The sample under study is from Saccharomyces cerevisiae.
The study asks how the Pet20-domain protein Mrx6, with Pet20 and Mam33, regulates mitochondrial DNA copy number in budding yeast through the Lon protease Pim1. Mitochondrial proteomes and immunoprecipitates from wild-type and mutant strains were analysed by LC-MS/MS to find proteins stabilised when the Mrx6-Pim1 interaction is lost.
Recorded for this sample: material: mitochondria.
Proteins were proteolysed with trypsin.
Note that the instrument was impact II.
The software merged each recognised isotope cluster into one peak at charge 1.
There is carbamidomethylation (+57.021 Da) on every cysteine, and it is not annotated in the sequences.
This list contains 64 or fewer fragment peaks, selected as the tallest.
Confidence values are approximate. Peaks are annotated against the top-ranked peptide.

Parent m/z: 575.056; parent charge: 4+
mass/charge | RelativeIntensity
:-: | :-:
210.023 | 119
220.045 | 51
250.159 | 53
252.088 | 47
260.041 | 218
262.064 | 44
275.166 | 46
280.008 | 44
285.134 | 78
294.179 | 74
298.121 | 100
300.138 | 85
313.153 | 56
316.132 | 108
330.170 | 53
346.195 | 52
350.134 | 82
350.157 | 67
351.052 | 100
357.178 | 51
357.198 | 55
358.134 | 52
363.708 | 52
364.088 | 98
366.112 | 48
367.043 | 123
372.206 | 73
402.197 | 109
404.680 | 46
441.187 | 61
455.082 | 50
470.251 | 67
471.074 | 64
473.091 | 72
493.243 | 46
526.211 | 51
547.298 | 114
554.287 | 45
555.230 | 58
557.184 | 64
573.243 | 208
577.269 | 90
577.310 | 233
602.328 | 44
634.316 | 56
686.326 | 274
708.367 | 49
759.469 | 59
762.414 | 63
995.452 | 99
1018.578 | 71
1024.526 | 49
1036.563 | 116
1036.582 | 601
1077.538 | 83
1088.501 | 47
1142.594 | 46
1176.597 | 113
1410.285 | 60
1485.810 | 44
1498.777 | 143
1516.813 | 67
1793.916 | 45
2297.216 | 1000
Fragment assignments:
| m/z | ion |
|---|---|
| 275.166 | y3 |
| 285.134 | b2 |
| 294.179 | internal PPV |
| 346.195 | y10+++ |
| 350.134 | internal ADY |
| 372.206 | y7++ |
| 402.197 | internal SSNI |
| 441.187 | b4-H2O |
| 493.243 | b9++ |
| 555.230 | b5-H2O |
| 573.243 | b5 |
| 686.326 | b6 |
| 1018.578 | y10-H2O |
| 1036.582 | y10 |
| 1498.777 | y14 |
Top hit: FHSSNIIADYLPPVPEKNAGK 90%
PTMs: none; Intensity explained: 30%; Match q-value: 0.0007; Precursor neutral mass: 2296.195 Da